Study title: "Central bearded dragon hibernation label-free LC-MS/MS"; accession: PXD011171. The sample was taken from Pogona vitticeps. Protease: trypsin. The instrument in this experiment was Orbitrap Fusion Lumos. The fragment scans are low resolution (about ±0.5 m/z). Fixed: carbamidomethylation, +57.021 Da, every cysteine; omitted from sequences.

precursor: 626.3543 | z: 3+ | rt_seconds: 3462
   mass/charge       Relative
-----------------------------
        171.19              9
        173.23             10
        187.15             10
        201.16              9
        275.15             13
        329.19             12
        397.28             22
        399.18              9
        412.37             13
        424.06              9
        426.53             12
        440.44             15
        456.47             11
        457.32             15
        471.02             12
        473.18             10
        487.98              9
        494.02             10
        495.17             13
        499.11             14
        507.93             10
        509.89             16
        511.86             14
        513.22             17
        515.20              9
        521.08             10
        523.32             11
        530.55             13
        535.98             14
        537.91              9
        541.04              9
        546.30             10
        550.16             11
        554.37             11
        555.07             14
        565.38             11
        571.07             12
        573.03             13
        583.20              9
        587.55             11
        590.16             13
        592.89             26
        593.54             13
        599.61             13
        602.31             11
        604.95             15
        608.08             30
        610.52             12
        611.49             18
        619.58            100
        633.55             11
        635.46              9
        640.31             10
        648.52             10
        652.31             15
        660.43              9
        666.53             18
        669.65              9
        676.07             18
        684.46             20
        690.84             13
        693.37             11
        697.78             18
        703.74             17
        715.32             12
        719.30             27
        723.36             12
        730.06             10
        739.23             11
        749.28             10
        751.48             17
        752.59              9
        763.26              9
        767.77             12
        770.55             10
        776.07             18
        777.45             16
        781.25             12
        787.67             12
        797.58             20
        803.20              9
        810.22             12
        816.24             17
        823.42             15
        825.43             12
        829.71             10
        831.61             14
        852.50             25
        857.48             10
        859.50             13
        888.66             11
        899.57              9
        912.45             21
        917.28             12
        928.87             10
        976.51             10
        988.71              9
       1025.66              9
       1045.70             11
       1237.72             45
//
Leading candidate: TPQISIPDIDLNLKGPR (prob. 0.99)
PTMs: none
Calculated monoisotopic mass: 1876.0418 Da
Matched intensity: 24%
Bonds covered: 10 of 16
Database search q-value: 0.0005
Protein: Neuroblast differentiation-associated protein AHNAK (AHNAK, A0ABM5F573)
Residues: 911-927
Protein's organism: Pogona vitticeps
Observed mass: 1876.041 Da
Residues whose order the peaks leave open: P2-Q3, I4-S5, I9-D10, N12-L13, G15-R17
Identified fragments:
m/z 619.58: y11++
m/z 1237.72: y11
m/z 852.50: b8
m/z 797.58: y7
m/z 684.46: y6
m/z 776.07: y14++
m/z 676.07: y12++
m/z 457.32: y4
m/z 329.19: y3
m/z 571.07: y10++
m/z 888.66: y16++
m/z 640.31: b6
m/z 171.19: a2
m/z 541.04: b10++
m/z 1025.66: y9